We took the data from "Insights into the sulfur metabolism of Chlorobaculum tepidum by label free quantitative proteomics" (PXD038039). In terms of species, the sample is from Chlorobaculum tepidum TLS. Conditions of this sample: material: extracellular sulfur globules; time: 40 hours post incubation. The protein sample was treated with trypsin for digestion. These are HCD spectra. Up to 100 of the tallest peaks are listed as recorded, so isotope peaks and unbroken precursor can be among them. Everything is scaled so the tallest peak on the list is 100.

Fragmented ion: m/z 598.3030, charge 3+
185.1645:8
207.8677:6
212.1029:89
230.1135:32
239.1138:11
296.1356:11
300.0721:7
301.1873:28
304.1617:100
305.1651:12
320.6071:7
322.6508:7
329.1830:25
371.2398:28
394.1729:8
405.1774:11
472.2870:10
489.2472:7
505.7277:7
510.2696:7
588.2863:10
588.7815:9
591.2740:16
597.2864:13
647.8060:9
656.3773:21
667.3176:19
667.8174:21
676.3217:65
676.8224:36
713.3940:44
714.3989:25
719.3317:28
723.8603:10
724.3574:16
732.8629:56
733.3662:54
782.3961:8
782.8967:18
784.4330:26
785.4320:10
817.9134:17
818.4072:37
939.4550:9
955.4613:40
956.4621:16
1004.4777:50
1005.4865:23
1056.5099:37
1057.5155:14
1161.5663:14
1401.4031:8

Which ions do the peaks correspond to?
y_2 (304.16), y_5 (591.27), y_5++ (296.14), y_6 (719.33), y_7 (818.41), y_8 (955.46), y_9 (1056.51), y_11++ (647.81), y_12++ (676.32), y_13++ (732.86), y_14++ (782.40), y_15++ (817.91), b_3 (230.11), b_4 (329.18), y_10-H2O++ (588.29), y_12-H2O++ (667.32), y_13-H2O++ (723.86), y_13-NH3++ (724.36), b_3-H2O (212.10), a_4 (301.19), int(TH) (239.11), y_2 iso1 (305.17), y_12-H2O++ iso1 (667.82), y_12++ iso1 (676.82), y_13++ iso1 (733.37), y_8 iso1 (956.46), y_9 iso1 (1057.52)

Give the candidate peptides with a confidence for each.
ASAVIGTHTHVQTADER (confident)

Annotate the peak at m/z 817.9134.
The signal at m/z 817.9134 corresponds to y_15++, namely the last 15 residues (AVIGTHTHVQTADER), charge 2+.

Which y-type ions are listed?
y2, y5, y6, y7, y8, y9, y11, y12, y13, y14 and y15.